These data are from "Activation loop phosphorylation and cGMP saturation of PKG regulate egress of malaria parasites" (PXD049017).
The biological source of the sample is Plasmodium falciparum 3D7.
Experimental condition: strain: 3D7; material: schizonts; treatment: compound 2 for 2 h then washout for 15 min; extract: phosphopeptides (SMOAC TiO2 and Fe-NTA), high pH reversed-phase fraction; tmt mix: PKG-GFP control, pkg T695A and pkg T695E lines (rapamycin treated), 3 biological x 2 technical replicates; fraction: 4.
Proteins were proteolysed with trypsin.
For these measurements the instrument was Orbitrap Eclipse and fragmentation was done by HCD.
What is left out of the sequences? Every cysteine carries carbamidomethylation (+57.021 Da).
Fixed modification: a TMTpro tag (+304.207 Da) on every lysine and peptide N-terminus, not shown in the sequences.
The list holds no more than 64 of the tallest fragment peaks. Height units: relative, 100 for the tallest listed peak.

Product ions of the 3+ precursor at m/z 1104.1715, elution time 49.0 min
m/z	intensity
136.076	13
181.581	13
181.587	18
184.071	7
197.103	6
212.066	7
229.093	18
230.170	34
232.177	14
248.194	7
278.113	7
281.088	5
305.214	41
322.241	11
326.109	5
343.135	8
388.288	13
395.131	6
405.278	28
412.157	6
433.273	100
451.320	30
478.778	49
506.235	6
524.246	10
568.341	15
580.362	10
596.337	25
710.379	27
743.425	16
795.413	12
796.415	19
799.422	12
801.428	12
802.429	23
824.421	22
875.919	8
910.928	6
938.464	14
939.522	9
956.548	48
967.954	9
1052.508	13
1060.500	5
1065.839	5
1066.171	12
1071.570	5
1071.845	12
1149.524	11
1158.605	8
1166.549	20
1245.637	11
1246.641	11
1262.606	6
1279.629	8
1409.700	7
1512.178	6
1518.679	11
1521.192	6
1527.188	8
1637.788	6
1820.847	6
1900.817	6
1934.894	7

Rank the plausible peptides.
QYNNNNNINS[+79.9663]NNNYSSDGRYEK (95%)

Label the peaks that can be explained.
136.076 is immonium Y | 229.093 is int. NN | 278.113 is int. YN | 305.214 is cleaved tag | 343.135 is int. NNN | 395.131 is int. INS[+79.9663] | 405.278 is a1 | 433.273 is b1 | 451.320 is y1 | 478.778 is y5^2+ | 506.235 is int. GRYE | 568.341 is a2 | 580.362 is y2 | 596.337 is b2 | 710.379 is b3 | 743.425 is y3 | 824.421 is b4 | 875.919 is y12^2+ | 938.464 is b5 | 939.522 is y5-NH3 | 956.548 is y5 | 1052.508 is b6 | 1071.570 is y6 | 1149.524 is b7-NH3 | 1158.605 is y7 | 1166.549 is b7 | 1245.637 is y8 | 1246.641 is y8 M+1 | 1262.606 is b8-NH3 | 1279.629 is b8 | 1900.817 is y13-NH3

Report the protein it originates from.
Vacuolar protein sorting-associated protein 45 (PF3D7_0216400, O96243), residues 198 to 219.

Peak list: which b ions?
b1, b2, b3, b4, b5, b6, b7 and b8.

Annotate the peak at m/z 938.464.
Assignment for m/z 938.464: b5, i.e. the first 5 residues (QYNNN), charge 1+.